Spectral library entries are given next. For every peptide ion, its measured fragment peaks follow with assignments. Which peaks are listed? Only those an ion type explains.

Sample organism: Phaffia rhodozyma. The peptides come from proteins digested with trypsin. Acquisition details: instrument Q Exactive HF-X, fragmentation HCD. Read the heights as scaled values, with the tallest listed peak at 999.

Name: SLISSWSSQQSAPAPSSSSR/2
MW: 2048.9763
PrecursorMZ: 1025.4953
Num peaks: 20
159.092 52 imm. W
173.128 88 a2
175.119 102 y1
201.123 192 b2
262.151 57 y2
314.207 116 b3
349.183 53 y3
436.214 64 y4
620.300 589 y6
656.339 65 b6-H2O
691.335 62 y7
788.389 999 y8
859.423 226 y9
946.456 297 y10
1074.520 169 y11
1202.570 87 y12
1289.605 144 y13
1376.643 310 y14
1562.719 48 y15
1736.775 55 y17
Posterior probability: 99%

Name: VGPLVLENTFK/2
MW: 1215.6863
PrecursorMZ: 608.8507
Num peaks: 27
120.081 309 imm. F
127.087 94 GP-CO internal
129.102 148 a2
130.086 85 y1-NH3
147.113 132 y1
155.081 211 GP internal
157.097 68 b2
183.149 579 PL-CO internal
211.144 472 PL internal
254.150 218 b3
268.165 274 GPL internal
294.180 126 y2
310.212 126 PLV internal
339.239 353 a4
367.234 215 b4
395.228 50 y3
438.307 73 a5
458.224 52 LENT internal
466.302 61 b5
509.271 149 y4
530.805 372 y9++
638.315 307 y5
751.398 999 y6
850.466 907 y7
963.552 297 y8
1060.603 58 y9
1117.625 144 y10
Posterior probability: 99%

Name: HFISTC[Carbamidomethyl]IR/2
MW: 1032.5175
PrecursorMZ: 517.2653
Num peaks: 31
110.072 918 imm. H
120.081 63 imm. F
133.043 17 imm. C(cam)
158.092 17 y1-NH3
175.119 120 y1
233.165 46 FI-CO internal
257.140 638 a2
261.160 14 FI internal
262.086 10 TC[Carbamidomethyl] internal
271.176 22 y2-NH3
285.134 630 b2
288.203 21 y2
349.117 14 STC[Carbamidomethyl] internal
380.208 182 b3-H2O
398.218 47 b3
431.206 35 y3-NH3
448.232 17 y3
462.202 21 ISTC[Carbamidomethyl] internal
508.261 53 precursor-H2O++
532.254 19 y4-NH3
549.281 51 y4
618.303 10 y5-H2O
619.287 21 y5-NH3
636.313 381 y5
731.387 29 y6-H2O
732.373 21 y6-NH3
746.328 14 b6
749.397 999 y6
878.456 17 y7-H2O
879.443 21 y7-NH3
896.465 761 y7
Posterior probability: 99%